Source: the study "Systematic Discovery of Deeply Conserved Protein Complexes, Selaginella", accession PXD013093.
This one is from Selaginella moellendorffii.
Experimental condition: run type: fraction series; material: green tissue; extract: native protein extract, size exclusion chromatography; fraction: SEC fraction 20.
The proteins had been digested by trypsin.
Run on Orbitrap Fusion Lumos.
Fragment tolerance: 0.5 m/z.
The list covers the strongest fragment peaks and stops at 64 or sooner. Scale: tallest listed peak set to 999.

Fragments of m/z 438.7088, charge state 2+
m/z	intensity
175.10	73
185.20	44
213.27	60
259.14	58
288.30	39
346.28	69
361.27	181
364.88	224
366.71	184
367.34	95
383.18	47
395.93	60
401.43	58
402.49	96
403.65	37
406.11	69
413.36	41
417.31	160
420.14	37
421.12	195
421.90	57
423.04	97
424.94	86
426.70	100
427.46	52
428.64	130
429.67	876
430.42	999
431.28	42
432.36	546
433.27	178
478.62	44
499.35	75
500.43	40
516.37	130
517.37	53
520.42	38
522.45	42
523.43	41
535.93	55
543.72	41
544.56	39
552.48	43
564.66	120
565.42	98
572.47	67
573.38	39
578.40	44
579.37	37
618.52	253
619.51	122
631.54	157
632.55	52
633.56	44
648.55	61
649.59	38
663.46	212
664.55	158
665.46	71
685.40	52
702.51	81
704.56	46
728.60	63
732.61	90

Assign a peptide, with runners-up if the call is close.
SGNWAWR (0.98)

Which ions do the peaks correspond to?
259.14 b3 | 361.27 y2 | 429.67 parent-H2O^2+ | 432.36 y3 | 433.27 y3 isotope | 499.35 b5-NH3 | 516.37 b5 | 517.37 b5 isotope | 618.52 y4 | 619.51 y4 isotope | 685.40 b6-NH3 | 702.51 b6 | 732.61 y5

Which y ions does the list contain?
y2, y3, y4 and y5.

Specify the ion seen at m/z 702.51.
m/z: 702.51 | Ion: b6 | Description: the first 6 residues (SGNWAW), charge 1+